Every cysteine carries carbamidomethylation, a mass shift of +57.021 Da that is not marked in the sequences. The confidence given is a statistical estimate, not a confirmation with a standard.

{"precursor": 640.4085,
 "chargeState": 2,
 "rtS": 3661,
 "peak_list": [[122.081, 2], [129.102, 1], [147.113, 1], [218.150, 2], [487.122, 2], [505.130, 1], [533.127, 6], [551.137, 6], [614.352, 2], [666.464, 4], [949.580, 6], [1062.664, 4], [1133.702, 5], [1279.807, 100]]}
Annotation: y1-H2O 129.102 | y1 147.113 | y2 218.150 | y6 614.352 | b6 666.464 | b9 949.580 | b10 1062.664 | b11 1133.702 | parent 1279.807
Top hit: AVRLLLPGELAK, highly likely, 90%
Elemental formula: C59H106N16O15; Calculated monoisotopic mass: 1278.8024 Da; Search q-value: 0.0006; Order taken from the database: A1-L6, P7-E9

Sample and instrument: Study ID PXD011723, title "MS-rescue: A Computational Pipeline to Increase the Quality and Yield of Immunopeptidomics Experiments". Sample species: Homo sapiens. Take into account that no protease digestion was applied to these peptides. Mass spectrometer used: Orbitrap Fusion Lumos.